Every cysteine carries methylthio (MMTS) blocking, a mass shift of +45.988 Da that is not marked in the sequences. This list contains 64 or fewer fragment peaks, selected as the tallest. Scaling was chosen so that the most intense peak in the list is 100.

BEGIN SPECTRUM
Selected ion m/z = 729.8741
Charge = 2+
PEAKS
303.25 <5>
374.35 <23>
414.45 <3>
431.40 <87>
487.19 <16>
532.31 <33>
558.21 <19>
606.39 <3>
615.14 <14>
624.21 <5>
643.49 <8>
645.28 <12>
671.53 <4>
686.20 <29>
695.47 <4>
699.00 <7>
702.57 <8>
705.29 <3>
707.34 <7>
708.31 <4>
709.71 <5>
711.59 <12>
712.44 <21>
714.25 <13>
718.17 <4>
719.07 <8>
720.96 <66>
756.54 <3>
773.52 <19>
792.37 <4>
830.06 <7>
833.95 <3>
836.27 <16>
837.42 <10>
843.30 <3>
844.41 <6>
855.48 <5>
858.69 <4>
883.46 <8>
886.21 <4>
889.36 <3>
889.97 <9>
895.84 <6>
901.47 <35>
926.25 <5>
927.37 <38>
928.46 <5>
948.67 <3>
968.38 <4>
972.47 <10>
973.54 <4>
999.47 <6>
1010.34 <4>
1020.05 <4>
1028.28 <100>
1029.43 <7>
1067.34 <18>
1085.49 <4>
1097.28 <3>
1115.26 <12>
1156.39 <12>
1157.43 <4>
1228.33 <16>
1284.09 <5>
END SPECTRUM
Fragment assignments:
m/z 374.35: y3
m/z 431.40: y4
m/z 532.31: y5
m/z 645.28: y6
m/z 773.52: y7
m/z 844.41: y8
m/z 901.47: y9
m/z 972.47: y10
m/z 643.49: y13²⁺
m/z 487.19: b4
m/z 558.21: b5
m/z 615.14: b6
m/z 686.20: b7
m/z 927.37: b9
m/z 1028.28: b10
m/z 883.46: y9-H2O
m/z 1010.34: b10-H2O
m/z 1067.34: b11-H2O
m/z 1156.39: b12 or y12
m/z 720.96: precursor-H2O²⁺
m/z 928.46: b9+i
m/z 973.54: y10+i
m/z 1029.43: b10+i
Best candidate: (+42.01)-MEALAGAQLTGAQR (almost certain)
Modified residues: acetylation on the N-terminus; Elemental formula: C60H103N19O21S; Monoisotopic mass: 1457.7297 Da; Precursor error: +2.7 ppm; Backbone bonds with an ion: 9 of 13; Protein match: Mitochondrial import inner membrane translocase subunit (BEMITA_LOCUS4681, A0A9P0G3G5); Measured neutral mass: 1457.734 Da

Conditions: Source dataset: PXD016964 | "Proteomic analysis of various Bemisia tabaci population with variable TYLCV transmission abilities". This sample is of Bemisia tabaci origin. Sample details: material: whole adult insects; medium: cotton seedlings. Proteins were digested with trypsin. The instrument was LTQ Orbitrap Velos. Fragments were measured at unit resolution, so match them within 0.5 m/z.